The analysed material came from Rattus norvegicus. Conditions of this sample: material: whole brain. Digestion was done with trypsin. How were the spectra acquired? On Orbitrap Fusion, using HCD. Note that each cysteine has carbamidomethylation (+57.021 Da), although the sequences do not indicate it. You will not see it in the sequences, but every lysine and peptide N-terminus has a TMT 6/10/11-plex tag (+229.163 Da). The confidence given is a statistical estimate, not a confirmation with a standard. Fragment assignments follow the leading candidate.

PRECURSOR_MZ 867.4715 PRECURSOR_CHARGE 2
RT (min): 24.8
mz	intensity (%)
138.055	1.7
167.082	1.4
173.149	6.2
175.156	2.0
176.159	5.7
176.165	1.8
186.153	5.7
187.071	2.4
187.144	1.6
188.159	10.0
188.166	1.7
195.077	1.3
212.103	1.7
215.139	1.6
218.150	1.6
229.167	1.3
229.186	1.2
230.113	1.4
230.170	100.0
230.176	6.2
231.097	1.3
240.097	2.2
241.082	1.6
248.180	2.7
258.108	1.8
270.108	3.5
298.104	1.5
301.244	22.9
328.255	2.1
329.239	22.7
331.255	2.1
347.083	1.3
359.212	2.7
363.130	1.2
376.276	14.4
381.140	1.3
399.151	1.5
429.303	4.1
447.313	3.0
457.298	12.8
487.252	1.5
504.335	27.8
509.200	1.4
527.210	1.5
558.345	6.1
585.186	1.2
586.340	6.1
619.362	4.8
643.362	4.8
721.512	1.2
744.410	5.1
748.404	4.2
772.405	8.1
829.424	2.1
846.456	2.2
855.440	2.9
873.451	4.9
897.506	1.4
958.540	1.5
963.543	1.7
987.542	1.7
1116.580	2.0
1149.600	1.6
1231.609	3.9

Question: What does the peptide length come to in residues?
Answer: 12 residues in total.

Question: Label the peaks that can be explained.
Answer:
187.071	int. EG
187.144	int. TI-CO
215.139	int. TI
230.113	int. QE-CO
230.170	whole tag
231.097	int. ET
240.097	int. QE-H2O
258.108	int. QE
301.244	a1
329.239	b1
376.276	y1
429.303	a2
447.313	y2
457.298	b2
504.335	y3
558.345	a3
586.340	b3
619.362	y4
643.362	b4
744.410	a5
748.404	y5
772.405	b5
855.440	b6-H2O
873.451	b6

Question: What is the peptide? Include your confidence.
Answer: VQEGETIEDGAK
How sure: confident
Not ruled out: nothing close